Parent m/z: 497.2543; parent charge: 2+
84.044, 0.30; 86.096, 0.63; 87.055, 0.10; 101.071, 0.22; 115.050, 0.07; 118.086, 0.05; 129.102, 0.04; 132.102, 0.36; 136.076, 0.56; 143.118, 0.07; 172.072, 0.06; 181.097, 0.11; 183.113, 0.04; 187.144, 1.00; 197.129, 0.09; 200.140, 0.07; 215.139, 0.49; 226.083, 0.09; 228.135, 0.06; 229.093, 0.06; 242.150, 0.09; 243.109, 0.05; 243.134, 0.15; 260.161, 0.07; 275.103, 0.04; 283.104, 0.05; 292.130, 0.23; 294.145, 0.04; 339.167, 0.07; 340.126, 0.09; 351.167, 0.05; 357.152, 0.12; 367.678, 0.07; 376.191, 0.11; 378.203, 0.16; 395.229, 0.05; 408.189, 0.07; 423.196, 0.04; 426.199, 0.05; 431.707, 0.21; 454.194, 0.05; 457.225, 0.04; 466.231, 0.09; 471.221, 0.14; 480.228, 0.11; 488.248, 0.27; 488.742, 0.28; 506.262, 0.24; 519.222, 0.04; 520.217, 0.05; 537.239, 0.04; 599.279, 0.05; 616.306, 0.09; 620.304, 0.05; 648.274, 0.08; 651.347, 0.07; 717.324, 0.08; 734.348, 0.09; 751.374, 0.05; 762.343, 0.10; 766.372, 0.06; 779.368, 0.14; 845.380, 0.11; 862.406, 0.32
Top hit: TLYQGGNQL (near certain)
Modified residues: none; Formula: C43H68N12O15; Theoretical neutral mass: 992.4927 Da; Share of listed intensity explained: 76%; Cleavages seen: 6 of 8; Protein match: HAUS augmin-like complex subunit 3 (HAUS3, Q68CZ6); Order taken from the database: T1-L2
Explained peaks: 84.04 [Q-17 immonium], 86.10 [L/I immonium], 87.06 [N immonium], 101.07 [Q immonium], 115.05 [int. GG], 132.10 [y1], 136.08 [Y immonium], 172.07 [int. GN], 187.14 [a2], 197.13 [b2-18], 215.14 [b2], 229.09 [int. GGN], 242.15 [y2-18], 243.11 [int. NQ], 243.13 [y2-17], 260.16 [y2], 292.13 [int. YQ], 357.15 [int. QGGN], 378.20 [b3], 471.22 [y5-17], 488.25 [y5], 488.74 [prec-17^2], 506.26 [b4], 599.28 [y6-17], 616.31 [y6], 620.30 [b6], 717.32 [b7-17], 734.35 [b7], 762.34 [y7-17], 779.37 [y7], 845.38 [b8-17], 862.41 [b8]

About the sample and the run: The biological source of the sample is Homo sapiens. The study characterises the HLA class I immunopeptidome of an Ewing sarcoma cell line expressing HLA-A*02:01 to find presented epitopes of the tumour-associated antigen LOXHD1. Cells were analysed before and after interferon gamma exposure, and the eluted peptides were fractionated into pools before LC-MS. Conditions of this sample: run type: fraction series; strain: SK-N-MC expressing HLA-A*02:01; material: cells; health: Ewing sarcoma; treatment: interferon gamma; dose: 100 IU/mL; time: 24 h; extract: HLA class I peptides (bb7.2 immunoprecipitation); fraction: 4. Protease digestion: not performed. Data were collected with HCD fragmentation on Orbitrap Fusion.